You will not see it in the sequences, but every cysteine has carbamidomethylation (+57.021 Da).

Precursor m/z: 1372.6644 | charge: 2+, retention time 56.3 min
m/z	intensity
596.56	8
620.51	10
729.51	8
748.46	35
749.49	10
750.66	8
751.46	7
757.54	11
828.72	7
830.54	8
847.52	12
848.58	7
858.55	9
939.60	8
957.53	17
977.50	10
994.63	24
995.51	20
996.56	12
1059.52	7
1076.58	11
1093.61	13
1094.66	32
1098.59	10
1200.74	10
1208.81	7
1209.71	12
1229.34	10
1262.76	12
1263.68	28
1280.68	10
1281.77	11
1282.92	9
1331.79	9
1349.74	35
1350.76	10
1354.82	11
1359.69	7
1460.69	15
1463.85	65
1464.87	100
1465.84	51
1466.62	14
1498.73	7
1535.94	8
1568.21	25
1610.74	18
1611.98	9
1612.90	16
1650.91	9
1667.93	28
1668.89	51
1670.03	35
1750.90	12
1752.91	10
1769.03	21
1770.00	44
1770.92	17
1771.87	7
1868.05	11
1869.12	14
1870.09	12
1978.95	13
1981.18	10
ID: ESATITCLVTGFSPADVFVQWMQR selected as M+1 (85%)
Mods: only the fixed ones
Chemical formula: C122H187N31O37S2
Monoisotopic mass: 2742.3146 Da
Share of listed intensity explained: 54%
Cleavages seen: 12 of 23
Observed mass: 2743.314 Da (M+1 peak)
Residues the ladder does not order: E1-C7, G11-F12, S13-P14, W21-R24
Explained peaks:
* 620.51 = y4
* 748.46 = y5
* 749.49 = y5 13C
* 830.54 = y6-NH3
* 847.52 = y6
* 858.55 = b8-H2O
* 957.53 = b9-H2O
* 977.50 = y7-NH3
* 994.63 = y7
* 995.51 = y7 13C
* 1059.52 = b10-NH3
* 1076.58 = b10
* 1093.61 = y8
* 1208.81 = y9
* 1262.76 = b12-H2O or y10-NH3
* 1280.68 = b12
* 1349.74 = b13-H2O
* 1350.76 = b13-H2O 13C
* 1359.69 = y11-NH3
* 1463.85 = y12
* 1464.87 = b14
* 1465.84 = b14 13C
* 1535.94 = b15
* 1650.91 = b16
* 1667.93 = y14
* 1750.90 = y15-H2O
* 1769.03 = y15
* 1868.05 = y16
* 1869.12 = y16 13C
* 1981.18 = y17

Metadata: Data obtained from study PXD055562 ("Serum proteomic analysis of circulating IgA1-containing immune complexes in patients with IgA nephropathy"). The material is from Homo sapiens. Sample conditions: material: blood serum. The protease used was trypsin. The instrument in this experiment was LTQ Orbitrap Velos. Low-resolution MS/MS; allow 0.5 m/z on fragment masses.